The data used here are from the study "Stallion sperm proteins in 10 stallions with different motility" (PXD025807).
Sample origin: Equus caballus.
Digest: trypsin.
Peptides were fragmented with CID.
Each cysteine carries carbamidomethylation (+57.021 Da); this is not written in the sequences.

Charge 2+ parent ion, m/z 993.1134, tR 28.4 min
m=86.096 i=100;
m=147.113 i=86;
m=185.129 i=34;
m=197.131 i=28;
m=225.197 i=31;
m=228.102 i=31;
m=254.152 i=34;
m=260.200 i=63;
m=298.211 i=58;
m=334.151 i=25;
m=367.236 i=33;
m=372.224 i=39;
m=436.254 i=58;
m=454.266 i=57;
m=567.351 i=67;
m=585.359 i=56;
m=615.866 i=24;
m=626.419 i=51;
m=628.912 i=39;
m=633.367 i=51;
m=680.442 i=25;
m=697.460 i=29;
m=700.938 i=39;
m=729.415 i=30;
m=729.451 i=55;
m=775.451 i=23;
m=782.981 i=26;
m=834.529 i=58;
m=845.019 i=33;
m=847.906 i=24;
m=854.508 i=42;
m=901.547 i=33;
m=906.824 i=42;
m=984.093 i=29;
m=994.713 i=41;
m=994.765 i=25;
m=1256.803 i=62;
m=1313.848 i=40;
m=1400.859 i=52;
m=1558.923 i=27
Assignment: ALLSSLSGPVLLHAPVVALK
Assignment confidence: secure, 99%
Could also be: none in contention
Mods: none; Share of listed intensity explained: 65%; Bonds covered: 10 of 19; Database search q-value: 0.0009; Protein match: L-amino-acid oxidase (IL4I1, A0A5F5PJ15)
Explained peaks: Imm-L/I at 86.096; y1 at 147.113; b2 at 185.129; int(PV) at 197.131; int(GPV) at 254.152; y2 at 260.200; b3 at 298.211; b4-H2O at 367.236; b5-H2O at 454.266; b6-H2O at 567.351; b6 at 585.359; y6 at 626.419; y12++ at 628.912; y7-NH3 at 680.442; y7 at 697.460; y14++ at 700.938; b8 at 729.415; y8 at 834.529; b18-H2O++ at 854.508; precursor-H2O++ at 984.093; y12 at 1256.803; y13 at 1313.848; y14 at 1400.859